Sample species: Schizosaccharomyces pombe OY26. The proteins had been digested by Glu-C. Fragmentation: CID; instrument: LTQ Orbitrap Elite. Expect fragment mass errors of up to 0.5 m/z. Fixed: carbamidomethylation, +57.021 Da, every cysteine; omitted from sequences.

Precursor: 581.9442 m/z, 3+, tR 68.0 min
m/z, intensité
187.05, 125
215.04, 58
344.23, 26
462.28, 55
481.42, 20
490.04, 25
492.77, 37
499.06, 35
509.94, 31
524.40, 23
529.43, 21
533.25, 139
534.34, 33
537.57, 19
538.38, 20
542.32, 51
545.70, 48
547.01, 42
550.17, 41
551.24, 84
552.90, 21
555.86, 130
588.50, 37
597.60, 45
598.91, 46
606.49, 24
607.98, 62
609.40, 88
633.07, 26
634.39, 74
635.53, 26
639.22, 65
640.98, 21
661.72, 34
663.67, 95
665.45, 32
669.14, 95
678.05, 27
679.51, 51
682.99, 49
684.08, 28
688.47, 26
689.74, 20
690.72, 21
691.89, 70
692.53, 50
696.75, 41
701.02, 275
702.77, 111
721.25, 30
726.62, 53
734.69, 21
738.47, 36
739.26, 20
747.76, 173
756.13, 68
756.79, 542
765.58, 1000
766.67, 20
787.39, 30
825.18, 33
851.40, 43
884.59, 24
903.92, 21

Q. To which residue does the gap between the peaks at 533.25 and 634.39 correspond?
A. Gap 101.14: threonine (T), residue mass 101.05.

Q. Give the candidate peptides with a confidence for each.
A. TIEWLDHNTTAAKDE
How sure: firm, 99%

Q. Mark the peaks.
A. 187.05 = a2, 215.04 = b2, 344.23 = b3, 462.28 = y4, 533.25 = y5, 534.34 = y5+i, 551.24 = y10^2, 555.86 = b9^2, 607.98 = y11^2, 634.39 = y6, 635.53 = y6+i, 669.14 = b12-NH3^2, 701.02 = y12^2, 756.79 = y13-H2O^2 or y13-NH3^2, 765.58 = y13^2

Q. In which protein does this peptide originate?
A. Probable heat shock protein ssa1 (ssa1, Q10265), residues 575 to 589.

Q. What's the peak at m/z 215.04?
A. It is b2 at m/z 215.04: the first 2 residues (TI), charge 1+.